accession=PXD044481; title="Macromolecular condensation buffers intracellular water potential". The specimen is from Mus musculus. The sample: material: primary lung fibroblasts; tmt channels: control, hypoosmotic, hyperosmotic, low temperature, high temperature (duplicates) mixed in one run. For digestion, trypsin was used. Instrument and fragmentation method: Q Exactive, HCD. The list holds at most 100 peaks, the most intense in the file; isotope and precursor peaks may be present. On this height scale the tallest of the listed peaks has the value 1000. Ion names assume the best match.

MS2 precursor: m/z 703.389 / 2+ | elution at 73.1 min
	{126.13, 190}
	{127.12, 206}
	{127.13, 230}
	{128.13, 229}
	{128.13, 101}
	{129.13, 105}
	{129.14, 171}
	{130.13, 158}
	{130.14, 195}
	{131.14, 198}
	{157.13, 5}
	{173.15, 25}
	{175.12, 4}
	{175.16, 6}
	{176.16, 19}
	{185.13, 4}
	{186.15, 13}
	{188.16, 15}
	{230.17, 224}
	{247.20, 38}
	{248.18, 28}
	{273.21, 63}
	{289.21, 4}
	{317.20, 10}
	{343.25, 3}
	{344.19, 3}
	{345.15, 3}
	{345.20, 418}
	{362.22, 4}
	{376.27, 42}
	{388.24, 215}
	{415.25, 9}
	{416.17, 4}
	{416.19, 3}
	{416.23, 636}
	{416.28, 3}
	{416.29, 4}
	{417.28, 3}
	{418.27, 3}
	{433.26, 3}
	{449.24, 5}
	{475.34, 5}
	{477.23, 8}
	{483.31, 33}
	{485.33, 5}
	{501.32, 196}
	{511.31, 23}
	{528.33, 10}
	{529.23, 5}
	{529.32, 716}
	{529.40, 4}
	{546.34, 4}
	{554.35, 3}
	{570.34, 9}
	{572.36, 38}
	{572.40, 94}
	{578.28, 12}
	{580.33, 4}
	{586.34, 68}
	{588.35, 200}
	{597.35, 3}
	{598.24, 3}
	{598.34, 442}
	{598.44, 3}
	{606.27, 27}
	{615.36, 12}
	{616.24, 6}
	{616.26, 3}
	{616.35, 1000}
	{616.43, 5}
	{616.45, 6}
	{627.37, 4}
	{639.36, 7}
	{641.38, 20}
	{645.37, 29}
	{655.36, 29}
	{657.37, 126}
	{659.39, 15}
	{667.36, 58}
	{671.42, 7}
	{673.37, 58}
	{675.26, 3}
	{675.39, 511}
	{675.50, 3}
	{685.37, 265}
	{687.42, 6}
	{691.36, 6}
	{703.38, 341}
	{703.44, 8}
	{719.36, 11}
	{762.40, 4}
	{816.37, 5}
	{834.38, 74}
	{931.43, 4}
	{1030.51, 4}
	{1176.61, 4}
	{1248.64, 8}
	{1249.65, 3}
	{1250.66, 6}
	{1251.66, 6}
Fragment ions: 126.13 -> reporter | 127.12 -> reporter | 127.13 -> reporter | 128.13 -> reporter | 128.13 -> reporter | 129.13 -> reporter | 129.14 -> reporter | 130.13 -> reporter | 130.14 -> reporter | 131.14 -> reporter | 230.17 -> whole tag | 289.21 -> a1 | 317.20 -> b1 | 376.27 -> y1 | 449.24 -> a2 | 475.34 -> y2 | 477.23 -> b2 | 572.40 -> y3 | 578.28 -> a3 | 606.27 -> b3 | 687.42 -> y4 | 691.36 -> a4 | 719.36 -> b4 | 816.37 -> b5-H2O | 834.38 -> b5 | 931.43 -> b6 | 1030.51 -> b7
Peptide call: [+229.1629]-SC[+57.0215]EIDPVK[+229.1629]
Conf.: strong, 90%
Modifications: a TMT 6/10/11-plex tag on the N-terminus, carbamidomethylation on C2 and a TMT 6/10/11-plex tag on K8
Chemical formula: C55[13C]8H106N12[15N]2O19S
Theoretical neutral mass: 1404.7688 Da
Intensity explained: 28%
Backbone bonds with an ion: 7 of 7
Observed mass: 1404.763 Da
Residues whose order the peaks leave open: none